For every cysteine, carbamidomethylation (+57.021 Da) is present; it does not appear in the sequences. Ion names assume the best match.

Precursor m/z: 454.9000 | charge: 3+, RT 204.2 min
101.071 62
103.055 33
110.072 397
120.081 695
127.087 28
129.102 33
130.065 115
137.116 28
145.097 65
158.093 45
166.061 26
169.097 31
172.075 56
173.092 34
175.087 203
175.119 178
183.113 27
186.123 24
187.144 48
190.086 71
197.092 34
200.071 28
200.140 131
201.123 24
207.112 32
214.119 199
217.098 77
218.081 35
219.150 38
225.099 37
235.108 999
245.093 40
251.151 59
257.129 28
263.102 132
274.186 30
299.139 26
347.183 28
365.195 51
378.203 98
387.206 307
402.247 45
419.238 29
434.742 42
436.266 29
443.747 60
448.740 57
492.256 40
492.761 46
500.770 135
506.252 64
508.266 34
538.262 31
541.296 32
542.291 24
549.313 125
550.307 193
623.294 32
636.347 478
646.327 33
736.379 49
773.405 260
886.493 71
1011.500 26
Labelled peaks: 101.071 (immonium Q), 110.072 (immonium H), 120.081 (immonium F), 158.093 (y1-NH3), 175.119 (y1), 186.123 (VN-CO internal), 214.119 (VN internal), 225.099 (HS internal), 235.108 (a2), 245.093 (b2-H2O), 251.151 (LH internal), 263.102 (b2), 274.186 (y2), 365.195 (NLH internal), 378.203 (y6-H2O^2+), 387.206 (y6^2+), 402.247 (y3), 434.742 (y7-H2O^2+), 443.747 (y7^2+), 492.256 (y8-NH3^2+), 492.761 (y8-NH3^2+ M+1), 500.770 (y8^2+), 541.296 (y9-H2O^2+), 549.313 (y4), 550.307 (y9^2+), 636.347 (y5), 773.405 (y6), 886.493 (y7)
Matches:
* DFVNLHSFQVR via the M+1 peak	good
Calculated mass: 1360.6888 Da
Taxon: Homo sapiens
Measured neutral mass: 1361.678 Da (M+1 peak)
Residues whose order the peaks leave open: D1-F2

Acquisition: Derived from Homo sapiens. Sample details: material: formalin-fixed paraffin-embedded tumor tissue; clinical group: diffuse large B-cell lymphoma; mixed: patient tumor and super-SILAC cell line standard; extract: tryptic peptides, strong anion exchange fractionation. Enzyme: trypsin. Acquired with HCD fragmentation.